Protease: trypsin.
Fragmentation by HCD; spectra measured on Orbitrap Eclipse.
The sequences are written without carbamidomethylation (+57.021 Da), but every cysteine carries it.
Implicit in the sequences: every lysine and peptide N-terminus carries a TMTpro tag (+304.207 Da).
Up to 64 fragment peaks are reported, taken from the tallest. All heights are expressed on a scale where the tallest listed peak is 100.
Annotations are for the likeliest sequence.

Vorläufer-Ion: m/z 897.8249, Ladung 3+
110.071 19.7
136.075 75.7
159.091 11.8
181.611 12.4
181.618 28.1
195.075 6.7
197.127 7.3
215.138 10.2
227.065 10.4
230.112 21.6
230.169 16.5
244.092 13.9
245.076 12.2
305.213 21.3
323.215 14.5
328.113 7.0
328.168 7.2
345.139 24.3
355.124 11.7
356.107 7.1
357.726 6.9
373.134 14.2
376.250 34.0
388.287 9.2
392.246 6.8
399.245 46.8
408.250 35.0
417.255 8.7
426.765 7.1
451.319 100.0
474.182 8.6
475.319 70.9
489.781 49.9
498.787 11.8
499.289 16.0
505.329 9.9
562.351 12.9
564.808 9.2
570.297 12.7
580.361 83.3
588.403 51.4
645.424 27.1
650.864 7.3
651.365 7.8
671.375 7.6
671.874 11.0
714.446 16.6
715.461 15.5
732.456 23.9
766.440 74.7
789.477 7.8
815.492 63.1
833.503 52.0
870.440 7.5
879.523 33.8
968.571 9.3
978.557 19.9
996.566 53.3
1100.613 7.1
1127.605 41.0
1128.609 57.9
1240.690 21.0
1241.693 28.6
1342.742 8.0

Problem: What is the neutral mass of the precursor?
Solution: The m/z less the proton mass (1.00728), all multiplied by 3, is 2690.453 Da.

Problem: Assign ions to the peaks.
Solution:
136.075  Imm-Y
159.091  Imm-W
197.127  internal-LT-H2O
215.138  internal-LT
227.065  internal-DE-H2O
230.112  internal-TQ
244.092  internal-QD
245.076  internal-DE
305.213  cleaved tag
345.139  internal-TQD
355.124  internal-QDE-H2O
373.134  internal-QDE
376.250  b1
451.319  y1
474.182  internal-TQDE
475.319  b2
562.351  y2-H2O
580.361  y2
588.403  b3
645.424  b4
714.446  b5-H2O
732.456  b5
766.440  y3
815.492  b6-H2O
833.503  b6
879.523  y4
968.571  a7
978.557  b7-H2O
996.566  b7
1127.605  b8
1240.690  b9
1241.693  b9 M+1

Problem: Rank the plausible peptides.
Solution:
  AVIGSTYMLTQDEVLWEK [99%]

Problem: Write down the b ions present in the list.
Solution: b1, b2, b3, b4, b5, b6, b7, b8 and b9.

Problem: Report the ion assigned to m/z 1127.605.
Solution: m/z 1127.605 corresponds to b8, i.e. the first 8 residues (AVIGSTYM), charge 1+.

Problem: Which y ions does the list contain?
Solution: y1, y2, y3 and y4.